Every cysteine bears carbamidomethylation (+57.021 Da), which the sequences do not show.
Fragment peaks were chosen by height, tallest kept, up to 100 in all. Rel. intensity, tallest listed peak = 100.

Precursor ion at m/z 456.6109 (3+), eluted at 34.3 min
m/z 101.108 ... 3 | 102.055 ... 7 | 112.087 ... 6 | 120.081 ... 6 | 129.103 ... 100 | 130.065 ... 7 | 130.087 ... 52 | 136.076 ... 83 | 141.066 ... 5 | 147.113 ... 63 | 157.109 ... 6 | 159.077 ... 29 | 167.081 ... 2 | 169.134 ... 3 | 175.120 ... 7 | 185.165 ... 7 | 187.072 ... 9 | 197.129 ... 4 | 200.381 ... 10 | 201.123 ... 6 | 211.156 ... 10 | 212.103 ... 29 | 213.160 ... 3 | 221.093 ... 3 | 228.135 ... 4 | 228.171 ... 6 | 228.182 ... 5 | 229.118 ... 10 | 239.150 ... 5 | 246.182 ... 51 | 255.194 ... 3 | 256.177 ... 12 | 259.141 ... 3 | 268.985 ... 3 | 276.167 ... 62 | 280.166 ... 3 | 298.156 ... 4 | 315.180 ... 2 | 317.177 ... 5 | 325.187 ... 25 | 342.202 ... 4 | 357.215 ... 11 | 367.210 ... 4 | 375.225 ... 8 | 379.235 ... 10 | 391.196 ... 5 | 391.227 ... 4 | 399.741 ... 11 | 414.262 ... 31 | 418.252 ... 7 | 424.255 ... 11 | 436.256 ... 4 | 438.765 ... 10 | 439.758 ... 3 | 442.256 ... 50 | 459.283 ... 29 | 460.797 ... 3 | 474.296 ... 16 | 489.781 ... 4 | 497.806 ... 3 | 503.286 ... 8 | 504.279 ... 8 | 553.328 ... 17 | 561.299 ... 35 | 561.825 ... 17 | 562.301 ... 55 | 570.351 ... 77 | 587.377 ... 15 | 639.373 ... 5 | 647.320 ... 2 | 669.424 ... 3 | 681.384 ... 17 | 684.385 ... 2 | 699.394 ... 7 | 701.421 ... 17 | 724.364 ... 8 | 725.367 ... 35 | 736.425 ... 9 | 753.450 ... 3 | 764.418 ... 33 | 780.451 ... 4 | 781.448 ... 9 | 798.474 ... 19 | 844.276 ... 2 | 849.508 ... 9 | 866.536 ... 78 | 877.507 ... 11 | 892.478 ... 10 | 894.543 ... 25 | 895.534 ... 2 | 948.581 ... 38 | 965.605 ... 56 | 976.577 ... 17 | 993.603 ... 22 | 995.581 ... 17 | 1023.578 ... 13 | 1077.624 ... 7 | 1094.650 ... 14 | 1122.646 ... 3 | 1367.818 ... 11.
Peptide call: RVWKPNLVEVK, probability 0.99
Formula: C64H106N18O15
Theoretical neutral mass: 1366.8085 Da
Precursor error: +1.7 ppm
Share of listed intensity explained: 51%
Backbone bonds with an ion: 9 of 10
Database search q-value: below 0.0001
Neutral mass: 1366.811 Da
Order not shown by the fragments: R1-V2
Peak labels: [(147.11, "y1"), (246.18, "y2"), (375.23, "y3"), (474.30, "y4"), (587.38, "y5"), (701.42, "y6"), (798.47, "y7"), (399.74, "y7^2"), (256.18, "b2"), (442.26, "b3"), (570.35, "b4"), (781.45, "b6"), (391.23, "b6^2"), (993.60, "b8"), (1122.65, "b9"), (561.83, "b9^2"), (129.10, "y1-H2O"), (130.09, "y1-NH3"), (228.17, "y2-H2O"), (357.22, "y3-H2O"), (239.15, "b2-NH3"), (120.08, "b2-NH3^2"), (553.33, "b4-NH3"), (764.42, "b6-NH3"), (877.51, "b7-NH3"), (438.77, "b7-H2O^2"), (976.58, "b8-NH3"), (228.18, "a2"), (414.26, "a3"), (753.45, "a6"), (965.61, "a8"), (1094.65, "a9"), (1367.82, "p"), (325.19, "int PNL"), (342.20, "int LVE"), (424.26, "int PNLV"), (101.11, "Imm-K"), (102.06, "Imm-E"), (112.09, "Imm-R-NH3")]
Looks chimeric with: DAYGLDTR (2+, m/z 455.72): y1 175.12, b2 187.07, y2 276.17, y3 391.20, y4 504.28, y5 561.30, y6 724.36

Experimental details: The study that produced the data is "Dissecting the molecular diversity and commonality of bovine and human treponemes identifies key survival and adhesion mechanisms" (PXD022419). Recorded for this sample: organism: Treponema phagedenis; material: cell pellet. Proteins were digested with trypsin. Instrument for these spectra: Q Exactive.